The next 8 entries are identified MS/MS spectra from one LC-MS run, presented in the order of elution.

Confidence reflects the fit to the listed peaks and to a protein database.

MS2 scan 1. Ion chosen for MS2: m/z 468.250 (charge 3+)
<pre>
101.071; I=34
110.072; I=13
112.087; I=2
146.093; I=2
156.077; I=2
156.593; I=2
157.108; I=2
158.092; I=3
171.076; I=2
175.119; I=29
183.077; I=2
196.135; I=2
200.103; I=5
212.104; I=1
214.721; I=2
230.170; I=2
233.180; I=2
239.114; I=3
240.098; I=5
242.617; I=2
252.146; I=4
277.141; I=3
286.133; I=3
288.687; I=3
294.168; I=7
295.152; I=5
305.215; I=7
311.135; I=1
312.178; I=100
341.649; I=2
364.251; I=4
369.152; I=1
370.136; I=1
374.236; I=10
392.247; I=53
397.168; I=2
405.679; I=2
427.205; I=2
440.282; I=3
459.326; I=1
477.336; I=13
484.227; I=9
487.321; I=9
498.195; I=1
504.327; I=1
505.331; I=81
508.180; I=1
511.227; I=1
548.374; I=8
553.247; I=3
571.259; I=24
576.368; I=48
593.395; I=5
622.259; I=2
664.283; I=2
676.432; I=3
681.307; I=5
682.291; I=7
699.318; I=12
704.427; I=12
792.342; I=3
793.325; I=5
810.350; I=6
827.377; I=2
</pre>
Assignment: (tmtpro)-SLAQQSGDHR - 0.99
Intensity explained: 88%; Source protein: Nuclear pore complex protein Nup98-Nup96 (NUP98, P52948); Precursor neutral mass: 1401.728 Da; Order not fixed by the main ion series: none
Fragment assignments: 175.119 [y1], 312.178 [y2], 156.593 [y2(2+)], 427.205 [y3], 484.227 [y4], 242.617 [y4(2+)], 571.259 [y5], 286.133 [y5(2+)], 699.318 [y6], 827.377 [y7], 392.247 [b1], 505.331 [b2], 576.368 [b3], 704.427 [b4], 157.108 [y1-18], 158.092 [y1-17], 294.168 [y2-18], 295.152 [y2-17], 553.247 [y5-18], 681.307 [y6-18], 682.291 [y6-17], 341.649 [y6-17(2+)], 810.350 [y7-17], 405.679 [y7-17(2+)], 487.321 [b2-18], 364.251 [a1], 477.336 [a2], 548.374 [a3], 676.432 [a4], 200.103 [int. AQ], 101.071 [immonium Q], 110.072 [immonium H], 112.087 [immonium R-17], 305.215 [cleaved tag]

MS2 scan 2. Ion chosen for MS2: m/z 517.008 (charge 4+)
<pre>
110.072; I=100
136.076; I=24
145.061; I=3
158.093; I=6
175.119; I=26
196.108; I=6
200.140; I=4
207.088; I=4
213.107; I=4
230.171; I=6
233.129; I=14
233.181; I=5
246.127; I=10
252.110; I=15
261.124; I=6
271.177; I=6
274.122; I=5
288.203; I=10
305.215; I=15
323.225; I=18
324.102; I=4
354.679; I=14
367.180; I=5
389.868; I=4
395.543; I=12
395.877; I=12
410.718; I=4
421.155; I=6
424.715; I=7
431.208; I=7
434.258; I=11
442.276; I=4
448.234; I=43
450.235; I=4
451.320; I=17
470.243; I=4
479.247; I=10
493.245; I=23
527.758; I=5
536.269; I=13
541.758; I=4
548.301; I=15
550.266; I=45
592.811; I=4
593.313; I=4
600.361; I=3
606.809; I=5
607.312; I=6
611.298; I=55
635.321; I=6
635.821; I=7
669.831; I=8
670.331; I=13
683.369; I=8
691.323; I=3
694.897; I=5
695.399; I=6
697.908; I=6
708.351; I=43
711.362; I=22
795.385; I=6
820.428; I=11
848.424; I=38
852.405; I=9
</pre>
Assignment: (tmtpro)-ENYHHNIGSPYC(cam)LR at M+1 - 0.99
Intensity explained: 80%; Source protein: WD repeat-containing protein 11 (WDR11, Q9BZH6); Precursor neutral mass: 2064.003 Da (M+1 peak); Order not fixed by the main ion series: none
Fragment assignments: 175.119 [y1], 288.203 [y2], 448.234 [y3], 611.298 [y4], 708.351 [y5], 354.679 [y5(2+)], 795.385 [y6], 852.405 [y7], 434.258 [b1], 548.301 [b2], 711.362 [b3], 848.424 [b4], 424.715 [b4(2+)], 493.245 [b5(2+)], 550.266 [b6(2+)], 367.180 [b6(3+)], 606.809 [b7(2+)], 635.321 [b8(2+)], 158.093 [y1-17], 271.177 [y2-17], 431.208 [y3-17], 691.323 [y5-17], 541.758 [b6-17(2+)], 669.831 [b9-18(2+)], 683.369 [a3], 820.428 [a4], 145.061 [int. GS], 233.129 [int. PY-28], 246.127 [int. C(cam)L-28], 252.110 [int. HN], 261.124 [int. PY], 274.122 [int. C(cam)L], 324.102 [int. YC(cam)], 421.155 [int. PYC(cam)], 110.072 [immonium H], 136.076 [immonium Y], 305.215 [cleaved tag], 607.312 [b7(2+)+i], 635.821 [b8(2+)+i], 670.331 [b9-18(2+)+i]

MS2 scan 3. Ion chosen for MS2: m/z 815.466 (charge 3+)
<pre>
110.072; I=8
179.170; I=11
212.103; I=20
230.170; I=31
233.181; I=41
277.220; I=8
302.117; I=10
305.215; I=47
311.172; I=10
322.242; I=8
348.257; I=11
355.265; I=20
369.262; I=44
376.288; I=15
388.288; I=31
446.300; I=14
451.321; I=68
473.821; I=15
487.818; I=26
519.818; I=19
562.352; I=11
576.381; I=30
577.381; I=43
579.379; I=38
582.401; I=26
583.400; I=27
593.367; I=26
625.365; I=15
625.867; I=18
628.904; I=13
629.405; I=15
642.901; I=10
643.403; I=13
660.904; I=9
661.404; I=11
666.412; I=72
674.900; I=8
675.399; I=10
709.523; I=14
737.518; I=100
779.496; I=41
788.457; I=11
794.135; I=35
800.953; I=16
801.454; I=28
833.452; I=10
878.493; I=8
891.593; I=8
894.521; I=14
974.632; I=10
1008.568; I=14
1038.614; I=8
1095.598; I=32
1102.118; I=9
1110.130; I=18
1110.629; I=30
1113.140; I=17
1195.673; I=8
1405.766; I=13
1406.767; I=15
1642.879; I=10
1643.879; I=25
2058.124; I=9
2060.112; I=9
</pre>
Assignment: (tmtpro)-K(tmtpro)PGM(ox)PNVSNDLSQK(tmtpro) at M+1 - 0.98
Intensity explained: 50%; Source protein: Histone acetyltransferase p300 (EP300, Q09472); Precursor neutral mass: 2443.376 Da (M+1 peak); Order not fixed by the main ion series: P2-G3, P5-N6
Fragment assignments: 451.321 [y1], 579.379 [y2], 666.412 [y3], 779.496 [y4], 894.521 [y5], 1008.568 [y6], 1095.598 [y7], 1405.766 [y10], 737.518 [b1], 369.262 [b1(2+)], 891.593 [b3], 446.300 [b3(2+)], 519.818 [b4(2+)], 625.365 [b6(2+)], 674.900 [b7(2+)], 562.352 [y2-17], 1642.879 [y13-64], 974.632 [b4-64], 709.523 [a1], 302.117 [int. PGM(ox)], 311.172 [int. PNV], 305.215 [cleaved tag], 625.867 [b6(2+)+i], 675.399 [b7(2+)+i], 1406.767 [y10+i], 1643.879 [y13-64+i]

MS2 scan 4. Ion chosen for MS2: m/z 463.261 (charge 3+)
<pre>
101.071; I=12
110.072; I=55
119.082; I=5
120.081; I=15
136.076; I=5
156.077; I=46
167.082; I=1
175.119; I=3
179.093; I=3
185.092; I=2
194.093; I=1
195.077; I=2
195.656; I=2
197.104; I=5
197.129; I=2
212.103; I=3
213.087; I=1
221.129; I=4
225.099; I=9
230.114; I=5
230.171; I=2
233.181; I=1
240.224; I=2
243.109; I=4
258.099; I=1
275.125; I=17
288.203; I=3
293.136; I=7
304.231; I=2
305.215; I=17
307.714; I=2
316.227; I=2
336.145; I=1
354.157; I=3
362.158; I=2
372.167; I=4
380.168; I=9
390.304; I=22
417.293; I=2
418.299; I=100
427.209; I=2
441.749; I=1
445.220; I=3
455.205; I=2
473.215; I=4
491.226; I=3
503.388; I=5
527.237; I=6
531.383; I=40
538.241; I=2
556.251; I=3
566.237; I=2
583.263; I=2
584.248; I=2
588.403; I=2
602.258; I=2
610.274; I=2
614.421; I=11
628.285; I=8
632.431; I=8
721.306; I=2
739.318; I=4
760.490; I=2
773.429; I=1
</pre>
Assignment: (tmtpro)-LITQTFSHH - 0.99
Intensity explained: 84%; Source protein: Nuclear migration protein nudC (NUDC, Q9Y266); Precursor neutral mass: 1386.761 Da; Order not fixed by the main ion series: none
Fragment assignments: 156.077 [y1], 293.136 [y2], 380.168 [y3], 527.237 [y4], 628.285 [y5], 418.299 [b1], 531.383 [b2], 632.431 [b3], 760.490 [b4], 275.125 [y2-18], 362.158 [y3-18], 610.274 [y5-18], 739.318 [y6-17], 614.421 [b3-18], 390.304 [a1], 503.388 [a2], 197.104 [int. SH-28], 212.103 [int. TQ-18], 225.099 [int. SH], 230.114 [int. TQ], 354.157 [int. FSH-18], 372.167 [int. FSH], 473.215 [int. TFSH], 101.071 [immonium Q], 110.072 [immonium H], 120.081 [immonium F], 305.215 [cleaved tag]

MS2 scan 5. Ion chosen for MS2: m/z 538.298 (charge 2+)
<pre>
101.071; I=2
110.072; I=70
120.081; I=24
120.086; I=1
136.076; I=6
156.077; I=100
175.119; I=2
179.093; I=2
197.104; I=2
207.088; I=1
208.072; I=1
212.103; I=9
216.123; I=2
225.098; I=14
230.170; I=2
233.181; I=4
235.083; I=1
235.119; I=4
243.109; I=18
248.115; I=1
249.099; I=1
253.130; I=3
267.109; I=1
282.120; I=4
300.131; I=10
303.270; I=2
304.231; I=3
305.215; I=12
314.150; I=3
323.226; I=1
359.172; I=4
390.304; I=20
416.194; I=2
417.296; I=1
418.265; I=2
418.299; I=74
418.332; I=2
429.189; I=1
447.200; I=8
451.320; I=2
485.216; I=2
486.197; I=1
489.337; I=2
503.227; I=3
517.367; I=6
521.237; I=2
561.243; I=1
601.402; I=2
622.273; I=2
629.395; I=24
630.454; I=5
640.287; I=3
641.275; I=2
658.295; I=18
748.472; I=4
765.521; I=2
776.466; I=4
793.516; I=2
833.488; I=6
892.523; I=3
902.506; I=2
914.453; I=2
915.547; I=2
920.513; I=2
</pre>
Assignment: (tmtpro)-LPNFGSH - 0.99
Intensity explained: 84%; Source protein: GTPase-activating protein and VPS9 domain-containing protein 1 (GAPVD1, Q14C86); Precursor neutral mass: 1074.581 Da; Order not fixed by the main ion series: none
Fragment assignments: 156.077 [y1], 243.109 [y2], 300.131 [y3], 447.200 [y4], 561.243 [y5], 658.295 [y6], 418.299 [b1], 629.395 [b3], 776.466 [b4], 833.488 [b5], 920.513 [b6], 225.098 [y2-18], 282.120 [y3-18], 429.189 [y4-18], 640.287 [y6-18], 641.275 [y6-17], 902.506 [b6-18], 390.304 [a1], 601.402 [a3], 748.472 [a4], 892.523 [a6], 212.103 [int. PN], 359.172 [int. PNF], 416.194 [int. PNFG], 503.227 [int. PNFGS], 110.072 [immonium H], 120.081 [immonium F], 305.215 [cleaved tag]

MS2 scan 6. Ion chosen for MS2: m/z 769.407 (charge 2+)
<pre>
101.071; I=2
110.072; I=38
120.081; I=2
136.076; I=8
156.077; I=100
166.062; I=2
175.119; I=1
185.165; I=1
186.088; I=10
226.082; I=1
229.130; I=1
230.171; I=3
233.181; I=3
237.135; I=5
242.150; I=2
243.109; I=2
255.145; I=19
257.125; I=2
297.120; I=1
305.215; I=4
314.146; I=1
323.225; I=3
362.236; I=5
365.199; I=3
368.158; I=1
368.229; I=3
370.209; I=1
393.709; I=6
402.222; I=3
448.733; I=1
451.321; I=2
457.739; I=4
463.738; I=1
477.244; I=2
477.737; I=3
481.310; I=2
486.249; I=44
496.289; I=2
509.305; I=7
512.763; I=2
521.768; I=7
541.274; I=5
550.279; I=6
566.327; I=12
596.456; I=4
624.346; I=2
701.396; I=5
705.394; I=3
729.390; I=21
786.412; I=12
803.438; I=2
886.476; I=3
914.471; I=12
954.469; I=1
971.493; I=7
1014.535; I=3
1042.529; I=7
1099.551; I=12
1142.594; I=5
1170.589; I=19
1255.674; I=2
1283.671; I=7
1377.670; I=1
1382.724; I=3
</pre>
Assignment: (tmtpro)-GFGYGQGAGALVH - 0.99
Intensity explained: 74%; Source protein: Cysteine and glycine-rich protein 2 (CSRP2, Q16527); Precursor neutral mass: 1536.799 Da; Order not fixed by the main ion series: none
Fragment assignments: 156.077 [y1], 255.145 [y2], 368.229 [y3], 496.289 [y5], 624.346 [y7], 362.236 [b1], 509.305 [b2], 566.327 [b3], 729.390 [b4], 786.412 [b5], 914.471 [b6], 971.493 [b7], 1042.529 [b8], 1099.551 [b9], 1170.589 [b10], 1283.671 [b11], 237.135 [y2-18], 954.469 [b7-17], 481.310 [a2], 701.396 [a4], 886.476 [a6], 1014.535 [a8], 1142.594 [a10], 1255.674 [a11], 186.088 [int. GQ], 242.150 [int. GAL], 243.109 [int. GQG], 257.125 [int. QGA], 314.146 [int. GQGA], 101.071 [immonium Q], 110.072 [immonium H], 120.081 [immonium F], 136.076 [immonium Y], 305.215 [cleaved tag]

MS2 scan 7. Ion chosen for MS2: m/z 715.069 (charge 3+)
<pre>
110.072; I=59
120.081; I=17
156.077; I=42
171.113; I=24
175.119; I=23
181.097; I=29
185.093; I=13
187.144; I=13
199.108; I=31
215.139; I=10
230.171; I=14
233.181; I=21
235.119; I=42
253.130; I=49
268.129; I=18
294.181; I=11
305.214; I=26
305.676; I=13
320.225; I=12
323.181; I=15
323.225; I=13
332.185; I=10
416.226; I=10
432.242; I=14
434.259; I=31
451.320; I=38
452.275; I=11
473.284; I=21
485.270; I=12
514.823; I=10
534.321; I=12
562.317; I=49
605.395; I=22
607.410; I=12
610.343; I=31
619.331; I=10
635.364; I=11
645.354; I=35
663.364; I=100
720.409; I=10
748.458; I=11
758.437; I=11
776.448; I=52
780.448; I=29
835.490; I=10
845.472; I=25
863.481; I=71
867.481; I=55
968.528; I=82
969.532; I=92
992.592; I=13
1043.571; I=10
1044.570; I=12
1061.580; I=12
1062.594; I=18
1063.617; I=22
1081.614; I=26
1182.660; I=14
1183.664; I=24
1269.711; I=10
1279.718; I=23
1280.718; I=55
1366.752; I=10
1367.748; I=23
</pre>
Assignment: (tmtpro)-EQTLSPTITSGLHNIAR at M+1 - 0.99
Intensity explained: 71%; Source protein: Protein transport protein Sec31A (SEC31A, O94979); Precursor neutral mass: 2142.185 Da (M+1 peak); Order not fixed by the main ion series: G11-L12, N14-A16
Fragment assignments: 175.119 [y1], 473.284 [y4], 610.343 [y5], 305.676 [y5(2+)], 780.448 [y7], 867.481 [y8], 968.528 [y9], 1081.614 [y10], 1182.660 [y11], 1279.718 [y12], 1366.752 [y13], 434.259 [b1], 562.317 [b2], 663.364 [b3], 776.448 [b4], 863.481 [b5], 1061.580 [b7], 645.354 [b3-18], 758.437 [b4-18], 845.472 [b5-18], 1043.571 [b7-18], 534.321 [a2], 635.364 [a3], 748.458 [a4], 835.490 [a5], 171.113 [int. GL], 181.097 [int. PT-18], 185.093 [int. SP], 187.144 [int. TL-28], 199.108 [int. PT], 215.139 [int. TL], 110.072 [immonium H], 305.214 [cleaved tag], 969.532 [y9+i], 1044.570 [b7-18+i], 1183.664 [y11+i], 1280.718 [y12+i], 1367.748 [y13+i]

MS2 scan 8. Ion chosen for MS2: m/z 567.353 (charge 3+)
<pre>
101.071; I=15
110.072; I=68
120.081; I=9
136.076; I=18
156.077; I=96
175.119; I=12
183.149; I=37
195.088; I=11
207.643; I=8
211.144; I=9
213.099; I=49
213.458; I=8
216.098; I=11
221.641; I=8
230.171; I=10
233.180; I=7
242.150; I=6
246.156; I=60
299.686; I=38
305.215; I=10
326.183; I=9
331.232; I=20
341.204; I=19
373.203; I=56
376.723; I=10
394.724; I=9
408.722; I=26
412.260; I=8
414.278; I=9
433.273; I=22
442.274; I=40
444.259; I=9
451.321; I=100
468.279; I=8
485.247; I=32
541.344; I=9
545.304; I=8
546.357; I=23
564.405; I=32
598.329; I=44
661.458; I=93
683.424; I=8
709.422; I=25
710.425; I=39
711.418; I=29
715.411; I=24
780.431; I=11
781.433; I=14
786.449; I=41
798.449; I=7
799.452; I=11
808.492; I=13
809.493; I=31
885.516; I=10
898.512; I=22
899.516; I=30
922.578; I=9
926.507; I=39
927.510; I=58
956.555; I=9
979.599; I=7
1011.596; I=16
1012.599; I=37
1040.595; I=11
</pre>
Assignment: RAQEILSQLPIK(tmtpro) - 0.99
Intensity explained: 29%; Source protein: Glutaredoxin-1 (GLRX, P35754); Precursor neutral mass: 1699.037 Da; Order not fixed by the main ion series: R1-E4
Fragment assignments: 451.321 [y1], 564.405 [y2], 661.458 [y3], 331.232 [y3(2+)], 485.247 [b4], 598.329 [b5], 711.418 [b6], 798.449 [b7], 926.507 [b8], 780.431 [b7-18], 683.424 [a6], 898.512 [a8], 101.071 [immonium Q], 305.215 [cleaved tag]

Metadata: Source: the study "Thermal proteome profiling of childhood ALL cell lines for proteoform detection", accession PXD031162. Sampled organism(s): Homo sapiens. The sample: material: cells; health: childhood B cell precursor acute lymphoblastic leukemia; extract: soluble protein after heat treatment; fraction: 55. The proteins were cleaved with trypsin. Tandem mass spectra were obtained on Q Exactive HF by means of HCD fragmentation.